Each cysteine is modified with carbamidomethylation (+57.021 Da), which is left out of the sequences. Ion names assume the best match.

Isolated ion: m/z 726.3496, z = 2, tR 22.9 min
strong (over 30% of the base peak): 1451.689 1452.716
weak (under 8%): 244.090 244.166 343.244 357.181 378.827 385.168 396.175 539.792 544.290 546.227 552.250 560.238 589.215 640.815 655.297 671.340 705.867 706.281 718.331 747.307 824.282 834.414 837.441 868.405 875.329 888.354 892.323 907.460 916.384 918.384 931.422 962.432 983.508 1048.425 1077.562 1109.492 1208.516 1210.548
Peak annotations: y2+ at 244.166, y9+ at 1077.562, b3+ at 244.090, b7+ at 747.307, b11+ at 1208.516, b10-H2O++ at 546.227, precursor+ at 1451.689
Sequence: GDAMKDEQSFVPK
Match probability: 0.90
Modified residues: none
Matched intensity: 50%
Neutral mass: 1450.685 Da
Order not shown by the fragments: G1-A3, K5-E7, Q8-V11, P12-K13

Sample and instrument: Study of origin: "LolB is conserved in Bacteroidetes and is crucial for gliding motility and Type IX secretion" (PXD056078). The sample originates from Flavobacterium johnsoniae. Enzymatic digestion was performed using trypsin. Measurements were performed with timsTOF Pro as the instrument.